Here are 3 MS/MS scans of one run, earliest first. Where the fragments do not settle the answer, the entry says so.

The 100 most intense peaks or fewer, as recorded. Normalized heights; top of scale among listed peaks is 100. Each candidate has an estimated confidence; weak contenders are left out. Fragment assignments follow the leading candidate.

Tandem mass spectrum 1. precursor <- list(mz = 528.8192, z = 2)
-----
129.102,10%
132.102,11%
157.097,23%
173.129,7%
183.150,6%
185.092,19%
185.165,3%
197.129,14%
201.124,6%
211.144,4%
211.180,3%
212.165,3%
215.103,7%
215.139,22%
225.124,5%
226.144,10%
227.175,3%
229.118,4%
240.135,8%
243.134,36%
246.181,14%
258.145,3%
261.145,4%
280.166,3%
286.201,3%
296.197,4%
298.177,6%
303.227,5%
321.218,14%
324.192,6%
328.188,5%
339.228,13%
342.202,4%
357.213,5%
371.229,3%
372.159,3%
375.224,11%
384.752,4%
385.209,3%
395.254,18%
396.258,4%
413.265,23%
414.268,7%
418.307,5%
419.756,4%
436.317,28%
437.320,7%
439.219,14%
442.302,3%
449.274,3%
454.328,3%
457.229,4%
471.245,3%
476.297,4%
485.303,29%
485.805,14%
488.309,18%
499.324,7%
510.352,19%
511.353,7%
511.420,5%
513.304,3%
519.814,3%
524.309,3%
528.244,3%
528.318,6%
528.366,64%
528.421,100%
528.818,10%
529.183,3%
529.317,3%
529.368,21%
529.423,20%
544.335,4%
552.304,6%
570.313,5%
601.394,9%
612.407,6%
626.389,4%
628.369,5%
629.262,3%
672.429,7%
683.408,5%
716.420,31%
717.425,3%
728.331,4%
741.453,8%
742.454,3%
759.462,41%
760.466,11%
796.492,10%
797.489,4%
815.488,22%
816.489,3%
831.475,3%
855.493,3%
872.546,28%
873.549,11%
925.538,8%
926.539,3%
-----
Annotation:
132.102 → y1 +L
261.145 → y2 +E
544.335 → y5 +IGI
672.429 → y6 +K
759.462 → y7 +S
872.546 → y8 +L
485.303 → y9(2+) +P
185.092 → b2 +SP
298.177 → b3 +L
385.209 → b4 +S
513.304 → b5 +K
626.389 → b6 +I
683.408 → b7 +G
796.492 → b8 +I
925.538 → b9 +E
243.134 → y2-H2O
741.453 → y7-H2O
371.229 → y7-H2O(2+)
476.297 → y9-H2O(2+)
280.166 → b3-H2O
157.097 → a2
357.213 → a4
519.814 → precursor-H2O(2+)
528.818 → precursor(2+)
442.302 → LSKI internal
485.805 → y9(2+) iso1
529.317 → precursor(2+) iso1
742.454 → y7-H2O iso1
760.466 → y7 iso1
797.489 → b8 iso1
873.549 → y8 iso1
926.539 → b9 iso1
ID: SPLSKIGIEL
How sure: confident, 99%
Could also be: n/a
Modifications: none
Monoisotopic mass: 1055.6227 Da
Mass error: +1.1 ppm
Matched intensity: 32%
Bond coverage: 9 of 9
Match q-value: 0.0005
Protein match: Phosphoenolpyruvate carboxykinase, cytosolic [GTP] (PCK1, P35558)
Residues: 151-160
Organism: Homo sapiens

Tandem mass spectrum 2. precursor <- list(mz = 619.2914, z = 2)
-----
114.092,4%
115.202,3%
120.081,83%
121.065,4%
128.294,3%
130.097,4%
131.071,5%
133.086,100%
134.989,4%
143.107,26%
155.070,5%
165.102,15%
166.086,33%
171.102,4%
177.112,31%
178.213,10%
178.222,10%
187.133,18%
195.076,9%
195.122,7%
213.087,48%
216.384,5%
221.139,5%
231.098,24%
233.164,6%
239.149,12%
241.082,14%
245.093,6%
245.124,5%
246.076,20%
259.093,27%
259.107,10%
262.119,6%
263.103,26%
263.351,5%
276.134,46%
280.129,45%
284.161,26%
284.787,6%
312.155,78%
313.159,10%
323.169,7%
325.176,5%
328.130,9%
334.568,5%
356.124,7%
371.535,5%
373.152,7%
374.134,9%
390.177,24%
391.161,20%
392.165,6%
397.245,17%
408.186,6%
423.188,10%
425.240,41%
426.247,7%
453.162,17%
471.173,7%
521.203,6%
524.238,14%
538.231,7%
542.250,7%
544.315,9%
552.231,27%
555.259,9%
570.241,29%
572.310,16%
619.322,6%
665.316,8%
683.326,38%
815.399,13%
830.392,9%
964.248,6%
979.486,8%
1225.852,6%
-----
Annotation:
166.086 → y1 +F
280.129 → y2 +N
408.186 → y3 +Q
555.259 → y4 +F
979.486 → y8
259.093 → b2 +EE
471.173 → b4 +PD
570.241 → b5 +V
683.326 → b6 +I
830.392 → b7 +F
262.119 → y2-H2O
263.103 → y2-NH3
390.177 → y3-H2O
391.161 → y3-NH3
538.231 → y4-NH3
241.082 → b2-H2O
453.162 → b4-H2O
552.231 → b5-H2O
665.316 → b6-H2O
231.098 → a2
542.250 → a5
312.155 → PDV internal
425.240 → PDVI internal
572.310 → PDVIF internal
120.081 → F immonium
313.159 → PDV internal iso1
392.165 → y3-NH3 iso1
426.247 → PDVI internal iso1
ID: EEPDVIFQNF
How sure: confident, 99%
Could also be: n/a
Modifications: none
Monoisotopic mass: 1236.5663 Da
Mass error: +1.6 ppm
Matched intensity: 51%
Bond coverage: 7 of 9
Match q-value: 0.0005
Protein match: TRAF-type zinc finger domain-containing protein 1 (TRAFD1, O14545)
Residues: 332-341
Organism: Homo sapiens

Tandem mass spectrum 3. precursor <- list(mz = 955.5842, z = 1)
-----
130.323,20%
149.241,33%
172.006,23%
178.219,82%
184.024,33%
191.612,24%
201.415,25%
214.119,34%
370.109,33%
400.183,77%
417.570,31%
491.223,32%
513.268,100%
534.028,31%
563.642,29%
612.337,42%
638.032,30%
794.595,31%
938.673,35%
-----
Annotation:
214.119 → b2 +NV
400.183 → b4 +AD
513.268 → b5 +L
612.337 → b6 +V
ID: NVADLVVIL
How sure: leaning, 80%
Could also be: VEGGGLVVIL [doubtful, 15%]

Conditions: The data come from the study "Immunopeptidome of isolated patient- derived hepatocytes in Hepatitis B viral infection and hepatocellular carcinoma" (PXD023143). Species of origin: Homo sapiens. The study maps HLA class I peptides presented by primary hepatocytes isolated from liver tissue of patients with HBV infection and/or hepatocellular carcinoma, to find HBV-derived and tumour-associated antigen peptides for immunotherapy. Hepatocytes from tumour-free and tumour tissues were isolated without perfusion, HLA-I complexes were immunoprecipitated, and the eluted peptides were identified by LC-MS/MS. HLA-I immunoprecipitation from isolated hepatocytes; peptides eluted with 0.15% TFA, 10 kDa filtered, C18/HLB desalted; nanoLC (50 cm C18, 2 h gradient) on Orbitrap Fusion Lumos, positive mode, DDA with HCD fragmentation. The workflow contained no protease digestion step. Spectra were acquired by HCD fragmentation; the instrument was Orbitrap Fusion Lumos.